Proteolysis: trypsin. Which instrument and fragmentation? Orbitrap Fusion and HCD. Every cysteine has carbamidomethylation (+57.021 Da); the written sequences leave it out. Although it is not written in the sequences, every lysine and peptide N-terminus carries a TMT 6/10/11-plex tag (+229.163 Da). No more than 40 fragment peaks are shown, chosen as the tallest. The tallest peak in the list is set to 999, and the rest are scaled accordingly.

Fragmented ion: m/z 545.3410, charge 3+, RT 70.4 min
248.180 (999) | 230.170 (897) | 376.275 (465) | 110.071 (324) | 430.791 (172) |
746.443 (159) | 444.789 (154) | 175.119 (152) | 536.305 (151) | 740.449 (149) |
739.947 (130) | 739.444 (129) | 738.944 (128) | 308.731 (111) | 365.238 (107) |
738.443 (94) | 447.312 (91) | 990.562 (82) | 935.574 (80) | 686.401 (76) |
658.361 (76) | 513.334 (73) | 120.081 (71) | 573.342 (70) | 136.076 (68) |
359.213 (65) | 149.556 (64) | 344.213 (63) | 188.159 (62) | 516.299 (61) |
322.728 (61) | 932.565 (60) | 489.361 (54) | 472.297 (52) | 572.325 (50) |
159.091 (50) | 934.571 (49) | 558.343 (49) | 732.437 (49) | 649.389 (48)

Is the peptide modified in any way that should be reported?
The answer is no.

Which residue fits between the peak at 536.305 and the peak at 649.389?
The interval measures 113.084 and matches leucine or isoleucine (L/I), residue mass 113.084.

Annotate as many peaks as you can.
376.28	y1 +K
536.31	y2 +C
649.39	y3 +I
746.44	y4 +P
990.56	y6 +PF
322.73	b2²⁺ +GK
444.79	b4²⁺ +PF
120.08	immonium F
230.17	tag ion

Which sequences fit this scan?
GKPFPICK, 99%